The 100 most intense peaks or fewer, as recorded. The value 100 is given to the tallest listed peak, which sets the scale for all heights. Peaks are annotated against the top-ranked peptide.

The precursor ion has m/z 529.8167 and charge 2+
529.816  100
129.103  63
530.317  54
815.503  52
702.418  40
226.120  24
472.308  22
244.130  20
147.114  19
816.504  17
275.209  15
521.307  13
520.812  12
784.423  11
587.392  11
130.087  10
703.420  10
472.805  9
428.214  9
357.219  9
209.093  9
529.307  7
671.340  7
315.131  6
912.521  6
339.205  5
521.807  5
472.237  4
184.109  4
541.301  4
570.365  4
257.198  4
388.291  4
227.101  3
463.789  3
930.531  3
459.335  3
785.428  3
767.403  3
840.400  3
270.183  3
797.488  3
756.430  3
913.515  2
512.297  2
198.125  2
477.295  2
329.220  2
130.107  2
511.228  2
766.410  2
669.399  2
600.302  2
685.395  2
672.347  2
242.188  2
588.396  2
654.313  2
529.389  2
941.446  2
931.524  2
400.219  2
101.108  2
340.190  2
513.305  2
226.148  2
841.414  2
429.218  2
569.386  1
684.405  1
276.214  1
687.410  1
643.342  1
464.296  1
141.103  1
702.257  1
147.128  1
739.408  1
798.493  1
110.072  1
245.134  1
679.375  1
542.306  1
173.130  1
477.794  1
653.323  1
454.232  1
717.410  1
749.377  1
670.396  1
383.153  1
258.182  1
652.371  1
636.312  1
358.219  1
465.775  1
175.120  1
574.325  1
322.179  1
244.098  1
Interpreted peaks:
immonium K	101.108
y1-H2O	129.103
y1-NH3	130.087
y1-H2O iso1	130.107
y1	147.114
b2-H2O	226.120
b2-NH3	227.101
KI internal	242.188
b2	244.130
b2 iso1	245.134
y2-H2O	257.198
y2-NH3	258.182
y2	275.209
y2 iso1	276.214
DQA internal	315.131
a3	329.220
b3-H2O	339.205
b3-NH3	340.190
b3	357.219
b3 iso1	358.219
y3	388.291
IDQA internal	428.214
IDQA internal iso1	429.218
b4-H2O	454.232
y4	459.335
y8-NH3^2+	463.789
y8^2+	472.308
p-H2O^2+	520.812
p-NH3^2+	521.307
p-NH3^2+ iso1	521.807
p^2+	529.816
p^2+ iso1	530.317
y5-NH3	570.365
y5	587.392
y5 iso1	588.396
b5	600.302
a6	643.342
b6-H2O	653.323
b6-NH3	654.313
b6	671.340
b6 iso1	672.347
y6-H2O	684.405
y6-NH3	685.395
y6	702.418
y6 iso1	703.420
a7	756.430
b7-H2O	766.410
b7-NH3	767.403
b7	784.423
b7 iso1	785.428
y7-H2O	797.488
y7-H2O iso1	798.493
y7	815.503
y7 iso1	816.504
b8	912.521
Sequences that fit:
* DKIDQAIKK: almost certain, 99%
Molecular formula: C46H83N13O15
Precursor error: +5.4 ppm
Bond coverage: 8 of 8
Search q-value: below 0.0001
Measured neutral mass: 1057.619 Da
Order not shown by the fragments: none

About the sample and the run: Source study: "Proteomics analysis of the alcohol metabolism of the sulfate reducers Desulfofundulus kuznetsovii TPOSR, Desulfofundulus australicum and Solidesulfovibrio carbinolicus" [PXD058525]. Recorded for this sample: material: cells; genotype: wild type; treatment: electron donor: methanol; dose: 20 mM; medium: sulfate basal medium with cobalt and vitamin B12; time: mid-exponential phase. The proteins had been digested by trypsin. Tandem mass spectra were obtained on Orbitrap Exploris 480 by means of HCD fragmentation.